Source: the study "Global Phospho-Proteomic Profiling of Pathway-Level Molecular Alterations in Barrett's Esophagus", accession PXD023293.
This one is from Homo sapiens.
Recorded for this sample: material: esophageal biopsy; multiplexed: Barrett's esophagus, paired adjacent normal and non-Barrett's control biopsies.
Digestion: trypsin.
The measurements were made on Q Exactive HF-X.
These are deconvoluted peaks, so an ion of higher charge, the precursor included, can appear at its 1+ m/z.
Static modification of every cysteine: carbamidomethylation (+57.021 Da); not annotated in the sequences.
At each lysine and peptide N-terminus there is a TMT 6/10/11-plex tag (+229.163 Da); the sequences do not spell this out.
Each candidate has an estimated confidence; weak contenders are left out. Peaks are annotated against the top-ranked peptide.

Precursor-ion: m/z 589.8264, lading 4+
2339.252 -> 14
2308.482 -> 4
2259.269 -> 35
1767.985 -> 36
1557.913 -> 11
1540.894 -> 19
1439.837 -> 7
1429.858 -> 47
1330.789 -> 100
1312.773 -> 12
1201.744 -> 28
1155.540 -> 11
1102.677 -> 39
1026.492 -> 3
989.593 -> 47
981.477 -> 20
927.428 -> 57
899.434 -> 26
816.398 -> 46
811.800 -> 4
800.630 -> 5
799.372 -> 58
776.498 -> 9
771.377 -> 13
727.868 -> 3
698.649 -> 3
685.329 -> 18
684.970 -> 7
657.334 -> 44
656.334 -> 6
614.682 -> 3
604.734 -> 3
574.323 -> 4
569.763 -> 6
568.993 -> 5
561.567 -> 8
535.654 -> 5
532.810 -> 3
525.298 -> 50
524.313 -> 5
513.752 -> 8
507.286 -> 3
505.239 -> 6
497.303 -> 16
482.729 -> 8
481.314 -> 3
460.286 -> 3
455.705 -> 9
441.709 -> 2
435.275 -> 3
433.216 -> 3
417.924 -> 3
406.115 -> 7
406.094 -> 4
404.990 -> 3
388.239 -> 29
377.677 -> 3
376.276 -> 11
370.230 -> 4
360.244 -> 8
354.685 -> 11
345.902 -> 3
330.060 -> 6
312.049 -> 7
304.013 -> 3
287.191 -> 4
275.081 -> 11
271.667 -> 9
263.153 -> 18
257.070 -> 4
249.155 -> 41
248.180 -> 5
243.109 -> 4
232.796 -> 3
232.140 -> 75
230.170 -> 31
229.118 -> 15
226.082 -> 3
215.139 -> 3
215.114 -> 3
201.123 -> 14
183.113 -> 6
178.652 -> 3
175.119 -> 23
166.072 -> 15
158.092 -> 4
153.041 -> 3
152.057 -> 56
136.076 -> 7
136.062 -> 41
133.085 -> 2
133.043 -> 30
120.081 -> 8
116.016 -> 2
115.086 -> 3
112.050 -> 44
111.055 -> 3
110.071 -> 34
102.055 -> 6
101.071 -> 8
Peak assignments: 101.071 = Q immonium | 102.055 = E immonium | 110.071 = H immonium | 133.043 = C(cam) immonium | 158.092 = y1-17 | 175.119 = y1 | 201.123 = internal VE-28 | 215.114 = y2-17 | 215.139 = internal TL | 229.118 = internal VE | 230.170 = tag ion | 232.140 = y2 | 243.109 = internal NQ | 263.153 = b3^2 | 275.081 = internal CN | 287.191 = b1 | 360.244 = a2 | 370.230 = b2-18 | 388.239 = b2 | 455.705 = b6-17^2 | 497.303 = a3 | 505.239 = b7-17^2 | 507.286 = b3-18 | 513.752 = b7^2 | 525.298 = b3 | 569.763 = b8-17^2 | 657.334 = a4 | 685.329 = b4 | 771.377 = a5 | 799.372 = b5 | 899.434 = a6 | 927.428 = b6 | 989.593 = y7 | 1026.492 = b7 | 1102.677 = y8 | 1155.540 = b8 | 1201.744 = y9 | 1312.773 = y10-18 | 1330.789 = y10 | 1429.858 = y11 | 1540.894 = y12-17 | 1557.913 = y12
Plausible peptides:
#1 GTHCNQVEVIATLKDGR, 0.99
PTMs: only the fixed ones
Chemical formula: C94[13C]8H172N28[15N]2O31S
Error: +1.3 ppm
Matched intensity: 62%
Backbone bonds with an ion: 12 of 16
Taxon: Homo sapiens
Measured neutral mass: 2355.276 Da